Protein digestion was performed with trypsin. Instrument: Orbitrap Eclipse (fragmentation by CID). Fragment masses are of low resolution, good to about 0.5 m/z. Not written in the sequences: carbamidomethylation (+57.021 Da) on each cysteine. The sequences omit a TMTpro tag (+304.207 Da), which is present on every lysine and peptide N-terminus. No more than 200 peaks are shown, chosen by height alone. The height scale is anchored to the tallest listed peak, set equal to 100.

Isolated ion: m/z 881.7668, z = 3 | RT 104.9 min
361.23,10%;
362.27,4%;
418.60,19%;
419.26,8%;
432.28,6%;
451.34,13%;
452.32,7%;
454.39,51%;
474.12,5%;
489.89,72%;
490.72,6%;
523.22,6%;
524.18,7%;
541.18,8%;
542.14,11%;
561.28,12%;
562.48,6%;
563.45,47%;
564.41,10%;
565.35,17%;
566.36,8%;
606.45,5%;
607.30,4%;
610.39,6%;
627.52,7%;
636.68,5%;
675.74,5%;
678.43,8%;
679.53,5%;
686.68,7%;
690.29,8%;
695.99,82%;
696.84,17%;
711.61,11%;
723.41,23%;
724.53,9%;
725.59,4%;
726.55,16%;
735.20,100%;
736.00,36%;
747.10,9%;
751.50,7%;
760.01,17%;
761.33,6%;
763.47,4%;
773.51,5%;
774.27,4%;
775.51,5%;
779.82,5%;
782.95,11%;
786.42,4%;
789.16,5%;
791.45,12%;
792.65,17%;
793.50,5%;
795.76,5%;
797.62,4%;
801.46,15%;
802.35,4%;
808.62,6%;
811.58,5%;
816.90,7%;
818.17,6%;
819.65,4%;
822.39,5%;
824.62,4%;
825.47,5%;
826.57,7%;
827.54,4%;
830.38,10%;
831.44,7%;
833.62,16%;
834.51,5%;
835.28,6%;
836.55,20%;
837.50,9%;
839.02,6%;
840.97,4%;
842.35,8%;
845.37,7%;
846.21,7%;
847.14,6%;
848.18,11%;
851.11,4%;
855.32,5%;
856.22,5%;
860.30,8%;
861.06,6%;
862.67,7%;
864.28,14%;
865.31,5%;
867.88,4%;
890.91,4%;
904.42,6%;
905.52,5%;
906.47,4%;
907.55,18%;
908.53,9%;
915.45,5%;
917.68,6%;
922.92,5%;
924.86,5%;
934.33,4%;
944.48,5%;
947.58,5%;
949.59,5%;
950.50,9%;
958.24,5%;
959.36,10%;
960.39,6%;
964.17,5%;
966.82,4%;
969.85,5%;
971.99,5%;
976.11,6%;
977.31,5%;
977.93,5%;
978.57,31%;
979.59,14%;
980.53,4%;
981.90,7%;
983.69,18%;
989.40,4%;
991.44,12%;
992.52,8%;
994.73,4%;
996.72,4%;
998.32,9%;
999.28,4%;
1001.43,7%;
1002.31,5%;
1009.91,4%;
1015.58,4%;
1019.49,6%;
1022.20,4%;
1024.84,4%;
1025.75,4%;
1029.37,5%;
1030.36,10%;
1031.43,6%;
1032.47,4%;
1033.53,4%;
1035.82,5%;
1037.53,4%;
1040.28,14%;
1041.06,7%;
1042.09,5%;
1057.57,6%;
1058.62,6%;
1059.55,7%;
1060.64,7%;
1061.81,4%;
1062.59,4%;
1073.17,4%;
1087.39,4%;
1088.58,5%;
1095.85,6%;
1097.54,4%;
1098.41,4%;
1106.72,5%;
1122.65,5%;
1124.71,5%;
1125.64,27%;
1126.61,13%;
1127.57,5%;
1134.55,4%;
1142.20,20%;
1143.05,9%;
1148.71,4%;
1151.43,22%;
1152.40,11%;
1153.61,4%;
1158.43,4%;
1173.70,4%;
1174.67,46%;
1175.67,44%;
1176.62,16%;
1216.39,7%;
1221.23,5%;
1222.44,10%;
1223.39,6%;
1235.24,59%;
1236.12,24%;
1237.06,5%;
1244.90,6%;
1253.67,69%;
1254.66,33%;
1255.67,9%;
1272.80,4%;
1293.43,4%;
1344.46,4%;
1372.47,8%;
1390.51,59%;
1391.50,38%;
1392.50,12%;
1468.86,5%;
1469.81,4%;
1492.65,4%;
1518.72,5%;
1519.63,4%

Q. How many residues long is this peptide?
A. The peptide is 21 residues long.

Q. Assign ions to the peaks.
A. 361.23 = y2; 432.28 = y3; 454.39 = b6++; 489.89 = b7++; 561.28 = y4; 563.45 = b8++; 610.39 = b3; 690.29 = y5; 695.99 = y12++; 711.61 = b11++; 723.41 = b4; 724.53 = b4 M+1; 747.10 = b12++; 760.01 = y13++; 761.33 = y6; 833.62 = y14++; 836.55 = b5; 837.50 = b5 M+1; 907.55 = b6; 908.53 = b6 M+1; 978.57 = b7; 979.59 = b7 M+1; 991.44 = y8; 992.52 = y8 M+1; 1125.64 = b8; 1126.61 = b8 M+1; 1142.20 = b19++; 1151.43 = y9; 1152.40 = y9 M+1; 1222.44 = y10; 1223.39 = y10 M+1; 1235.24 = b20++; 1253.67 = b9; 1254.66 = b9 M+1; 1293.43 = y11; 1390.51 = y12; 1391.50 = y12 M+1

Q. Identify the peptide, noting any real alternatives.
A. {"FSAILAAFQPAACDDAEEAWR": "99%"}

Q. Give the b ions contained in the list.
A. b3, b4, b5, b6, b7, b8, b9, b11, b12, b19 and b20.